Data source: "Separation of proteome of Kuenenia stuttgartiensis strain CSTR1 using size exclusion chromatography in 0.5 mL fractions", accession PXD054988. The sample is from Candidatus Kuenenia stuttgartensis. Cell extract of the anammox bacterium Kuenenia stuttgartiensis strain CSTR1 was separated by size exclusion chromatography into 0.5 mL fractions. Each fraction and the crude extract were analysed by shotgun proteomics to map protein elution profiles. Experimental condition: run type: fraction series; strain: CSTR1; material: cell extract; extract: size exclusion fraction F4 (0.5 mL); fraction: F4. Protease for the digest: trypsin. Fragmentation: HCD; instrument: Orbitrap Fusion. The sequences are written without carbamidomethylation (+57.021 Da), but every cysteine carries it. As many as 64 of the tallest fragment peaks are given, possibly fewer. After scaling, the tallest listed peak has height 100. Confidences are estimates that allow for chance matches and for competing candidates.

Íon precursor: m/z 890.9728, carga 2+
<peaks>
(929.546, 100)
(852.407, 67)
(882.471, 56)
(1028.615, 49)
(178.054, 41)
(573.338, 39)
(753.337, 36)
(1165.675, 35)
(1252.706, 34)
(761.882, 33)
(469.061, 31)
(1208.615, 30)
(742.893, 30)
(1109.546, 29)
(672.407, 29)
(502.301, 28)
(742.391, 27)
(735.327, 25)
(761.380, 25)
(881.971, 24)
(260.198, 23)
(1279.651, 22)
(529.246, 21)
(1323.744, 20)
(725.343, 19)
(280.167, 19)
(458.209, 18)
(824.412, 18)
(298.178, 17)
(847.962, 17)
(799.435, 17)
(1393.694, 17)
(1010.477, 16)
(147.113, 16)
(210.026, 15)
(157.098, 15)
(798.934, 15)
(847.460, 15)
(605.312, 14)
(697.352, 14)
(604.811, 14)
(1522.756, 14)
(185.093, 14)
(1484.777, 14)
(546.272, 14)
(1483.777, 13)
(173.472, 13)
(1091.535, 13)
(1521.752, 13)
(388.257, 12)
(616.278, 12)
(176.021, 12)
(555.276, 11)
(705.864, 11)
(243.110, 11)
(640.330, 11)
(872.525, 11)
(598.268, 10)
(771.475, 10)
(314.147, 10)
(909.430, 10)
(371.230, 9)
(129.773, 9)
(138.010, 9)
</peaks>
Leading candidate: SPLCASHVGTVVANQIK (prob. 99%)
PTMs: only the fixed ones
Precursor error: +0.5 ppm
Cleavages seen: 16 of 16
Protein match: Glutamate synthase (NADPH) large chain (KsCSTR_24380, Q1Q3W5)
Measured neutral mass: 1779.931 Da
Residues the ladder does not order: none
Explained peaks: 147.113 (y1) | 157.098 (a2) | 185.093 (b2) | 243.110 (internal NQ) | 260.198 (y2) | 280.167 (b3-H2O) | 298.178 (b3) | 314.147 (internal ANQ) | 371.230 (y3-NH3) | 388.257 (y3) | 458.209 (b4) | 502.301 (y4) | 529.246 (b5) | 546.272 (b11-H2O^2) | 555.276 (b11^2) | 573.338 (y5) | 598.268 (b6-H2O) | 604.811 (b12^2) | 605.312 (b12^2 isotope) | 616.278 (b6) | 640.330 (b13^2) | 672.407 (y6) | 697.352 (b14^2) | 725.343 (a7) | 735.327 (b7-H2O) | 742.391 (y14^2) | 742.893 (y14^2 isotope) | 753.337 (b7) | 761.380 (b15^2) | 761.882 (b15^2 isotope) | 771.475 (y7) | 798.934 (y15^2) | 799.435 (y15^2 isotope) | 824.412 (a8) | 847.460 (y16^2) | 847.962 (y16^2 isotope) | 852.407 (b8) | 872.525 (y8) | 881.971 (precursor-H2O^2) | 882.471 (precursor-NH3^2) | 909.430 (b9) | 929.546 (y9) | 1010.477 (b10) | 1028.615 (y10) | 1091.535 (b11-H2O) | 1109.546 (b11) | 1165.675 (y11) | 1208.615 (b12) | 1252.706 (y12) | 1279.651 (b13) | 1323.744 (y13) | 1393.694 (b14) | 1483.777 (y14) | 1484.777 (y14 isotope) | 1521.752 (b15) | 1522.756 (b15 isotope)